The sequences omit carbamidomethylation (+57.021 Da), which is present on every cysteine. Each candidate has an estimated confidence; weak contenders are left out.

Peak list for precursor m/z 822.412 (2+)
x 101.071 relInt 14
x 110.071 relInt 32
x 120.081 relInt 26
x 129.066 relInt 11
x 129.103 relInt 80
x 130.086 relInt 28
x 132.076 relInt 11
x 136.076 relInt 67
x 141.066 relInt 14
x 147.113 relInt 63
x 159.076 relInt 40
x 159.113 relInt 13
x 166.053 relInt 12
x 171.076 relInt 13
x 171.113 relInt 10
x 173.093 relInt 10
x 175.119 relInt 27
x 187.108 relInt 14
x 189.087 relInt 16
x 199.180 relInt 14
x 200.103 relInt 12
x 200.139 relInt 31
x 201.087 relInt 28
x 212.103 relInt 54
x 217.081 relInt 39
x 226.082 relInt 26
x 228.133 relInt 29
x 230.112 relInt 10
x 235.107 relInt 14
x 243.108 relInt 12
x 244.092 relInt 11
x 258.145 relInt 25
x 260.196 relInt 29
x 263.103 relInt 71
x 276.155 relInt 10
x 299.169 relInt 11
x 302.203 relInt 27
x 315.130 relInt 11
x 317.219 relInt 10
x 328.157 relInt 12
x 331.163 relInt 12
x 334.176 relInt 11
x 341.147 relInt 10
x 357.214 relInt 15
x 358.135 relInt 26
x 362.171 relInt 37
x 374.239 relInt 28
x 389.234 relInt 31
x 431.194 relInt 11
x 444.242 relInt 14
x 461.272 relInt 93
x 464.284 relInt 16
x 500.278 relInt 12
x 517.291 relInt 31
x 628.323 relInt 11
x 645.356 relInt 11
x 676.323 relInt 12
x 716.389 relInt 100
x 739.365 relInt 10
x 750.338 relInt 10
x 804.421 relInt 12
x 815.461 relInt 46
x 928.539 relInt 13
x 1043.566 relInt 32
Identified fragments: 147.113 y_1 +K, 276.155 y_2 +E, 389.234 y_3 +L, 517.291 y_4 +Q, 645.356 y_5 +Q, 716.389 y_6 +A, 815.461 y_7 +V, 928.539 y_8 +L, 1043.566 y_9 +D, 159.076 b_2 +AS, 230.112 b_3 +A, 129.103 y_1-H2O, 130.086 y_1-NH3, 258.145 y_2-H2O, 500.278 y_4-NH3, 628.323 y_5-NH3, 141.066 b_2-H2O, 212.103 b_3-H2O, 341.147 b_4-H2O, 299.169 VAQ internal, 315.130 AEN internal, 328.157 AQQ internal, 358.135 NQD internal, 101.071 Imm-Q
Candidate peptides:
1. ASAENQDLVAQQLEK (confident, 99%)
Modified residues: none
Chemical formula: C68H114N20O27
Calculated monoisotopic mass: 1642.8162 Da
Matched intensity: 44%
Bonds covered: 11 of 14
Organism: Phaeodactylum tricornutum
Precursor neutral mass: 1642.809 Da

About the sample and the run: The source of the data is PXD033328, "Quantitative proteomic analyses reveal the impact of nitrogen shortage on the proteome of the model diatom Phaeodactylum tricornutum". Sample origin: Phaeodactylum tricornutum. Enzyme used for proteolysis: trypsin. For these measurements the instrument was Q Exactive HF and fragmentation was done by HCD.